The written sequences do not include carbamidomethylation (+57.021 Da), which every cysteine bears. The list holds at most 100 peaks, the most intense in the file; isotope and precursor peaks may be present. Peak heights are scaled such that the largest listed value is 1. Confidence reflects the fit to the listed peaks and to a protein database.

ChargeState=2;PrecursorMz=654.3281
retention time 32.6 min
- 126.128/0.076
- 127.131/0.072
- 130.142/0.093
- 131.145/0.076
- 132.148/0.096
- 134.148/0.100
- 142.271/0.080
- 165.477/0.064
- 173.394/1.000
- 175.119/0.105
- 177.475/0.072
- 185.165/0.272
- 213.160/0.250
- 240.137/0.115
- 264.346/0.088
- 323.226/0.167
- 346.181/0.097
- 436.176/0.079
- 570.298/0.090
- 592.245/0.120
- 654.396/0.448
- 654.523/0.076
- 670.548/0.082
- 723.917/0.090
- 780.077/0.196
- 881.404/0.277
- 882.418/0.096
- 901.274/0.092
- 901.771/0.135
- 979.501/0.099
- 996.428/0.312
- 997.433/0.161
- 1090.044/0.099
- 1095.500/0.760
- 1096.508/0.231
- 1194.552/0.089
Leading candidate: IVVDSFDEIDR
Confidence: 99%
PTMs: none
Chemical formula: C57H90N14O21
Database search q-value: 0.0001
Protein match: Diaminopimelate decarboxylase (lysA, A0A0D8FWR6)
Position in protein: 133-143
Observed mass: 1306.642 Da
Order taken from the database: S5-D10
Annotation: 175.119 [y1]; 185.165 [a2]; 213.160 [b2]; 881.404 [y7]; 996.428 [y8]; 997.433 [y8 iso1]; 1095.500 [y9]; 1096.508 [y9 iso1]; 1194.552 [y10]

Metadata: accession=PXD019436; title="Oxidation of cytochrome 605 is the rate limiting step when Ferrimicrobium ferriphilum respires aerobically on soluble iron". Source organism: Ferrimicrobium acidiphilum DSM 19497. Sample details: run type: fraction series; strain: DSM 19497; material: cells; fraction: basic reverse phase fraction 06. Digestion enzyme: trypsin. Recorded with HCD fragmentation (instrument: Orbitrap Fusion).